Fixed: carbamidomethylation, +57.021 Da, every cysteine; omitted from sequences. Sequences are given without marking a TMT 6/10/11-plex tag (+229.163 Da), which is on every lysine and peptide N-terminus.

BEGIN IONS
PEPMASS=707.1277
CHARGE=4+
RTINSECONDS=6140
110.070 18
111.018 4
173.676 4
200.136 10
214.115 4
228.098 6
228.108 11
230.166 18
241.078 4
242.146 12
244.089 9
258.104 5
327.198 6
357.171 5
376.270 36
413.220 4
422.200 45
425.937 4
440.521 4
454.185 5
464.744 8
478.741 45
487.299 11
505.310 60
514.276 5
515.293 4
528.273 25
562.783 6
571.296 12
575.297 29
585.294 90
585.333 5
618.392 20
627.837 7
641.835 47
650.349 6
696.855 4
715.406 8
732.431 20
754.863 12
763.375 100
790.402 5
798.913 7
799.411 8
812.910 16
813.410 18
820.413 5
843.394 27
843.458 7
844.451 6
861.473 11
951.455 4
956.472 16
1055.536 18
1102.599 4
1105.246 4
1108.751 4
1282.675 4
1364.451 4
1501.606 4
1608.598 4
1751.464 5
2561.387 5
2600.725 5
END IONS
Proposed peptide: VMDMHLVNIQDVVLQENLEK
Probability: 99%
Not ruled out: none close
Modified residues: only the fixed ones; Molecular formula: C118[13C]8H211N29[15N]2O37S2; Theoretical neutral mass: 2824.5233 Da; Cleavages seen: 13 of 19; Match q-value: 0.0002; Protein: TBC1 domain family member 5 (Tbc1d5, Q80XQ2); Protein positions: 636-655; Neutral mass: 2824.482 Da
Matched peaks: 763.375: b(11)++; 585.294: b(8)++; 505.310: y(2); 641.835: b(9)++; 422.200: b(5)++; 478.741: b(6)++; 376.270: y(1); 575.297: b(3); 843.394: b(5); 528.273: b(7)++; 618.392: y(3); 732.431: y(4); 813.410: b(12)++ isotope; 230.166: whole tag; 110.070: imm(H); 1055.536: b(7); 956.472: b(6); 812.910: b(12)++; 242.146: internal IQ; 754.863: b(11)-NH3++; 861.473: y(5); 487.299: y(2)-H2O; 244.089: internal QD; 715.406: y(4)-NH3; 843.458: y(5)-H2O; 327.198: internal LVN; 844.451: y(5)-NH3; 258.104: internal QE; 357.171: internal IQD; 214.115: internal VN; 1282.675: b(9); 696.855: b(10)-H2O++

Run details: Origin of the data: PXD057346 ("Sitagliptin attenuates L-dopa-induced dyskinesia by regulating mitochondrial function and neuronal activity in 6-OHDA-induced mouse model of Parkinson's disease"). Organism: Mus musculus. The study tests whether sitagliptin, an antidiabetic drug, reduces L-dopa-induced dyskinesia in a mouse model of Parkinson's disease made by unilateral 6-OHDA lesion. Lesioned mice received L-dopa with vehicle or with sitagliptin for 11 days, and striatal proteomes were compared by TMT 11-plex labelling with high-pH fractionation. Experimental condition: run type: fraction series; material: striatum; mixed conditions: vehicle + L-dopa and sitagliptin + L-dopa; fraction: fraction 05. enzyme=trypsin. For these measurements the instrument was Orbitrap Exploris 240 and fragmentation was done by HCD.